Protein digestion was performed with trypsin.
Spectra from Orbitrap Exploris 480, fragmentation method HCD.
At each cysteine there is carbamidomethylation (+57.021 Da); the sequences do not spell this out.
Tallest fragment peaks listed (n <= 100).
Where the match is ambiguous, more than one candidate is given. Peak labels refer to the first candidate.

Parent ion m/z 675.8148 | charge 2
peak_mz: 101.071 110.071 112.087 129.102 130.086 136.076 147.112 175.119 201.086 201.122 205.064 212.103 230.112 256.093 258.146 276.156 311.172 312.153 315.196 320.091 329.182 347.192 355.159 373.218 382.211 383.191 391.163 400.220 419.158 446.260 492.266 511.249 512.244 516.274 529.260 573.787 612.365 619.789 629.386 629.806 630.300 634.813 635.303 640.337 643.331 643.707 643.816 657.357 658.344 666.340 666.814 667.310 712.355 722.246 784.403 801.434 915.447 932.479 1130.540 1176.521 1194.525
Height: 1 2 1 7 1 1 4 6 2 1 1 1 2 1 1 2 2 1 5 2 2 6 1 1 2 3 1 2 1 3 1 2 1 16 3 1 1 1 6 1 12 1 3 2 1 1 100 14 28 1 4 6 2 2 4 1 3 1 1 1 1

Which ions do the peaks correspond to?
175.119 y1, 629.386 y5, 801.434 y7, 932.479 y8, 516.274 y9^2+, 573.787 y10^2+, 205.064 b2, 320.091 b3, 419.158 b4, 722.246 b7, 1176.521 b11, 784.403 y7-NH3, 915.447 y8-NH3, 256.093 b3-CH4SO, 355.159 b4-CH4SO, 391.163 a4, 643.816 p-CH4SO^2+, 666.814 p-H2O^2+, 667.310 p-NH3^2+, 101.071 immonium Q, 112.087 immonium R-NH3

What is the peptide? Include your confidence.
1. M(ox)GDVMGDLQGRR, 0.99

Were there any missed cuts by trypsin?
Yes, 1: after R11.

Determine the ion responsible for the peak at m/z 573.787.
The ion y10^2+ accounts for m/z 573.787: the last 10 residues (DVMGDLQGRR), charge 2+.

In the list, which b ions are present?
b2, b3, b4, b7 and b11.

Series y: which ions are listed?
y1, y5, y7, y8, y9 and y10.